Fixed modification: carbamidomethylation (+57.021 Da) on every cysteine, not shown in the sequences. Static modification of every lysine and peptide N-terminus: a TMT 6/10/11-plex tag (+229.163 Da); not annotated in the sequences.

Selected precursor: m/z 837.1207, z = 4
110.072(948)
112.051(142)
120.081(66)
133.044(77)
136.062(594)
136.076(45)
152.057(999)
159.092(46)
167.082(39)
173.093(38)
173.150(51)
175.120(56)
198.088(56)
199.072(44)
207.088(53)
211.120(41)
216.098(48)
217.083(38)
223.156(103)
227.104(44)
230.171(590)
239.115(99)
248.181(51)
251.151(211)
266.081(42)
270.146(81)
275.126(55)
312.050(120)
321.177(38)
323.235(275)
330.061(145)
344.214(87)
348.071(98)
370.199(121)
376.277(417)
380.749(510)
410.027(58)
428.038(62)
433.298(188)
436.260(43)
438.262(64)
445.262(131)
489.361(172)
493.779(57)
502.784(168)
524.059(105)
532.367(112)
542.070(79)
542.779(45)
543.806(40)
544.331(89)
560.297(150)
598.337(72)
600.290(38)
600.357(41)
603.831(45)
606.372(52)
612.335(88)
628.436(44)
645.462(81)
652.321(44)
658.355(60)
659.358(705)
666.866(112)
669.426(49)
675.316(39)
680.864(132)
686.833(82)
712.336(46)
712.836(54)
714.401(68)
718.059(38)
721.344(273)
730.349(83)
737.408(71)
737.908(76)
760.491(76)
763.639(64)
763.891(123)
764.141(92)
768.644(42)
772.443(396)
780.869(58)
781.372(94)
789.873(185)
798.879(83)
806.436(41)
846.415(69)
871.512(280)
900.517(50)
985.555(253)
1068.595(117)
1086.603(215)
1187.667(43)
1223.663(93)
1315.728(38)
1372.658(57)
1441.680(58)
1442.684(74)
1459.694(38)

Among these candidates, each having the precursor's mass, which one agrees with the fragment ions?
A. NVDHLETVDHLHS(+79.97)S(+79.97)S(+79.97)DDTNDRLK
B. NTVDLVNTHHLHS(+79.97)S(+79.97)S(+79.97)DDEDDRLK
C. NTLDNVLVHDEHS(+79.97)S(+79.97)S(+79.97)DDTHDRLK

B, NTVDLVNTHHLHS(+79.97)S(+79.97)S(+79.97)DDEDDRLK.

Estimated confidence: 0.99
Annotated peaks:
376.277  y1+
489.361  y2+
645.462  y3+
323.235  y3++
760.491  y4+
380.749  y4++
438.262  y5++
502.784  y6++
560.297  y7++
344.214  b1+
445.262  b2+
544.331  b3+
659.358  b4+
772.443  b5+
871.512  b6+
985.555  b7+
1086.603  b8+
1223.663  b9+
612.335  b9++
680.864  b10++
737.408  b11++
628.436  y3-NH3+
493.779  y6-H2O++
652.321  y9-H3PO4++
1068.595  b8-H2O+
198.088  int NT-H2O
211.120  int TH-CO
216.098  int NT
223.156  int HL-CO
239.115  int TH
251.151  int HL
275.126  int HH
110.072  H immonium
230.171  whole tag
737.908  b11++ isotope